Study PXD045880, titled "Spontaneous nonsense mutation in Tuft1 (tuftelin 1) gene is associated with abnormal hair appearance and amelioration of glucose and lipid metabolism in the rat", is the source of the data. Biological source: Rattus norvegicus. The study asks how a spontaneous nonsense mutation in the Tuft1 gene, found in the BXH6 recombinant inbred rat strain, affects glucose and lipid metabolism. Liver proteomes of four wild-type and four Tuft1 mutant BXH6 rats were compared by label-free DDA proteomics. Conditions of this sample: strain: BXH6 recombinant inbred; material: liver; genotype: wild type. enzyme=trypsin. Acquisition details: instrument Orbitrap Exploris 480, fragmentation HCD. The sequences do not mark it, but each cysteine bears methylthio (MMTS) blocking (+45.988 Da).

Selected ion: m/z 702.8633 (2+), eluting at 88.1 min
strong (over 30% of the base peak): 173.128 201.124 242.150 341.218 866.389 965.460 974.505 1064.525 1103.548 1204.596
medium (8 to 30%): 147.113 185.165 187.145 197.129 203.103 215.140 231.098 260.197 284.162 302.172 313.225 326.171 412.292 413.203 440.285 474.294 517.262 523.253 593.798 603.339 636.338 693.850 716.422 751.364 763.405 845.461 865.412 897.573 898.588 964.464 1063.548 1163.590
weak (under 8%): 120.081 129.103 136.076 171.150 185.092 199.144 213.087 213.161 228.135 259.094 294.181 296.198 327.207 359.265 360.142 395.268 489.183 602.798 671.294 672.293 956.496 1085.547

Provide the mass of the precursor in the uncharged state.
From (m/z − 1.00728) × 2 we get 1403.712 Da.

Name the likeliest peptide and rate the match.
{"SLTEEEIEDVLK": "high"}

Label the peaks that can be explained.
| m/z | ion |
|---|---|
| 173.128 | a2 |
| 974.505 | y8 |
| 1204.596 | y10 |
| 201.124 | b2 |
| 1103.548 | y9 |
| 845.461 | y7 |
| 231.098 | internal TE |
| 716.422 | y6 |
| 603.339 | y5 |
| 203.103 | internal TE-28 |
| 147.113 | y1 |
| 197.129 | internal LT-18 |
| 302.172 | b3 |
| 693.850 | p-18^2 |
| 284.162 | b3-18 |
| 260.197 | y2 |
| 215.140 | internal LT |
| 474.294 | y4 |
| 185.165 | internal VL-28 |
| 413.203 | b4-18 |
| 187.145 | internal LT-28 |
| 593.798 | y10-18^2 |
| 213.161 | internal VL |
| 956.496 | y8-18 |
| 359.265 | y3 |
| 1085.547 | y9-18 |
| 360.142 | internal TEE |
| 213.087 | internal TE-18 |
| 259.094 | internal EE |
| 129.103 | y1-18 |
| 602.798 | y10^2 |
| 489.183 | internal TEEE |
| 671.294 | b6-18 |

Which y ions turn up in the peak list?
y1, y2, y3, y4, y5, y6, y7, y8, y9 and y10.

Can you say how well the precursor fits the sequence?
The calculated m/z equals 702.8589; accordingly, the error equals +6.3 ppm.